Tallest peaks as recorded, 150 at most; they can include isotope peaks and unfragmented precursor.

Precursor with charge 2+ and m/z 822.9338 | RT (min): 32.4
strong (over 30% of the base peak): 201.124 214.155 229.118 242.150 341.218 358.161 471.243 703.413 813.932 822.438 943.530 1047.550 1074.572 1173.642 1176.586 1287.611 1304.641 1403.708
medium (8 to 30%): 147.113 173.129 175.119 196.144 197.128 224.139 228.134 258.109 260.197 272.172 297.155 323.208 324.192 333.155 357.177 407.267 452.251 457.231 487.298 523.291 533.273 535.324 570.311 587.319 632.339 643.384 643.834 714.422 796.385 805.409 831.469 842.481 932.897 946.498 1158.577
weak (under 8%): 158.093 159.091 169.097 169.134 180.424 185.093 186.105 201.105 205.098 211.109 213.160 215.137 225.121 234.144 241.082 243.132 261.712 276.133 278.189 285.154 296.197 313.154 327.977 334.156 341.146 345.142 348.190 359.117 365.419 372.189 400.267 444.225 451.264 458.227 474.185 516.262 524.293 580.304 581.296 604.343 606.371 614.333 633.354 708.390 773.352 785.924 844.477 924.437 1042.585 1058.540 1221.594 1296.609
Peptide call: QLVQETDQPAQFLK
Match probability: 0.99
Elemental formula: C73H117N19O24; Calculated mass: 1643.8519 Da; Cleavages seen: 11 of 13; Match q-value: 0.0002; Precursor neutral mass: 1643.853 Da
Explained peaks: y1 +K (147.113), y2 +L (260.197), y3 +F (407.267), y4 +Q (535.324), y6 +PA (703.413), y7 +Q (831.469), y8 +D (946.498), y9 +T (1047.550), y10 +E (1176.586), y11 +Q (1304.641), y12 +V (1403.708), b2 +QL (242.150), b3 +V (341.218), y10-H2O (1158.577), y11-NH3 (1287.611), b2-H2O (224.139), b2-NH3 (225.121), b3-H2O (323.208), b3-NH3 (324.192), b4-H2O (451.264), b4-NH3 (452.251), b5-H2O (580.304), b5-NH3 (581.296), b7-H2O (796.385), b8-H2O (924.437), a2 (214.155), precursor-H2O(2+) (813.932), internal-PA (169.097), internal-LV (213.160), internal-VQ (228.134), internal-QE (258.109), internal-QF (276.133), internal-QPA (297.155), internal-DQP (341.146), internal-TDQ (345.142), internal-VQE (357.177), internal-PAQF (444.225), internal-VQET (458.227), internal-QETD (474.185)
Looks chimeric with: DIELVMTQAGVSKPR (2+, m/z 822.44): y1 (175.119), b2 (229.118), y2 (272.172), b3 (358.161), y3 (400.267), b4 (471.243), y4 (487.298), b5 (570.311), y6 (643.384), y7 (714.422), y8 (842.481), y9 (943.530), y10 (1074.572), y11 (1173.642)

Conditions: The analysed material came from Arabidopsis thaliana. Conditions of this sample: strain: PSB-D; material: cell suspension culture. Proteolysis was carried out with trypsin. Spectra from Q Exactive.